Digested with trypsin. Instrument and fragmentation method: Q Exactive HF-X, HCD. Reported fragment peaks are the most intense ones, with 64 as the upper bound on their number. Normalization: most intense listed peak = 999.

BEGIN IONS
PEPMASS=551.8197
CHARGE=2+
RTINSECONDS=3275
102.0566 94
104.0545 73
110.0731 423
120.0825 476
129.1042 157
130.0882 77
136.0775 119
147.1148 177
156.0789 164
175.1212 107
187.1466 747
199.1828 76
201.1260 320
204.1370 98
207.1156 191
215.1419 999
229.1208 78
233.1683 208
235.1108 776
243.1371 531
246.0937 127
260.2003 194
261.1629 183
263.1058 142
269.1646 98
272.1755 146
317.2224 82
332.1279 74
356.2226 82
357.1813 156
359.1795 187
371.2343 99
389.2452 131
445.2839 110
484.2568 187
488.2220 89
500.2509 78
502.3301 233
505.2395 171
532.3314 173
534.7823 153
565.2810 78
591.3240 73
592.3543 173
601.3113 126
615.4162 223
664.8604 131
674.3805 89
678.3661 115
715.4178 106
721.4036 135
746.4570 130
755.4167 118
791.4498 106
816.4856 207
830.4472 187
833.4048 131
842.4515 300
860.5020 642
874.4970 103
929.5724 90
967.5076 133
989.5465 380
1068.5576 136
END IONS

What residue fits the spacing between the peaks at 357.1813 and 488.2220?
The observed gap, 131.0407, agrees with the residue mass of methionine (M), 131.0405.

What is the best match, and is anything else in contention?
- IENMLLELK | 0.99

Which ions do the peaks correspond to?
- 102.0566: E immonium
- 104.0545: M immonium
- 129.1042: y1-H2O
- 130.0882: y1-NH3
- 147.1148: y1
- 215.1419: a2
- 243.1371: b2
- 260.2003: y2
- 356.2226: int. LLE
- 357.1813: b3
- 359.1795: int. NML
- 371.2343: y3-H2O
- 389.2452: y3
- 488.2220: b4
- 502.3301: y4
- 601.3113: b5
- 615.4162: y5
- 746.4570: y6
- 860.5020: y7
- 989.5465: y8
Likely co-fragmented peptide: TIIFITHDLNEALR (3+), giving y1 175.1212, y6 715.4178, y7 830.4472, y8 967.5076, y9 1068.5576